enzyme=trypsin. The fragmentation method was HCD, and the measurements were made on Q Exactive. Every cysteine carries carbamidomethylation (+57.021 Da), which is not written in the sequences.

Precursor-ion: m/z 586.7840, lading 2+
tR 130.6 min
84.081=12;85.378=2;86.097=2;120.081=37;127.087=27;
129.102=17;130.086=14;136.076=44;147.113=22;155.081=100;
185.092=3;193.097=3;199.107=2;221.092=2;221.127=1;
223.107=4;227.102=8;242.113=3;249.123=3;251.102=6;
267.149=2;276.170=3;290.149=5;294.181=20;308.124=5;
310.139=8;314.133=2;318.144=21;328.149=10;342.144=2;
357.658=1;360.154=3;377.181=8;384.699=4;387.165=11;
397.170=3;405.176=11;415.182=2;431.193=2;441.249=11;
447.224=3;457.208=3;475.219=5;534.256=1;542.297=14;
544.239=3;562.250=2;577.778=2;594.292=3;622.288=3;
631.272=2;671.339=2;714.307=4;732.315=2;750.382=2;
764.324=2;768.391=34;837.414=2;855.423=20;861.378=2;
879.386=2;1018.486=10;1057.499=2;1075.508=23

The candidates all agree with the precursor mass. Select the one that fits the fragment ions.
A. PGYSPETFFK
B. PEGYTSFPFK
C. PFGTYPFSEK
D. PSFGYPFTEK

Chosen: A (PGYSPETFFK).

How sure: firm
Ion assignments: y1 (147.113); y2 (294.181); y3 (441.249); y4 (542.297); y5 (671.339); y6 (768.391); y6^2 (384.699); y7 (855.423); y8 (1018.486); y9 (1075.508); b2 (155.081); b3 (318.144); b4 (405.176); b6 (631.272); b7 (732.315); b8 (879.386); y1-H2O (129.102); y1-NH3 (130.086); y2-H2O (276.170); y6-H2O (750.382); y7-H2O (837.414); y9-H2O (1057.499); b4-H2O (387.165); b7-H2O (714.307); b8-H2O (861.378); a2 (127.087); a3 (290.149); a4 (377.181); precursor-H2O^2 (577.778); SP internal (185.092); GY-CO internal (193.097); PE-CO internal (199.107); GY internal (221.092); TF-CO internal (221.127); YS-CO internal (223.107); PE internal (227.102); TF internal (249.123); YS internal (251.102); GYS internal (308.124); PET-H2O internal (310.139); SPE internal (314.133); PET internal (328.149); SPET internal (415.182); PETF internal (475.219); PETFF internal (622.288); immonium K-NH3 (84.081); immonium F (120.081); immonium Y (136.076)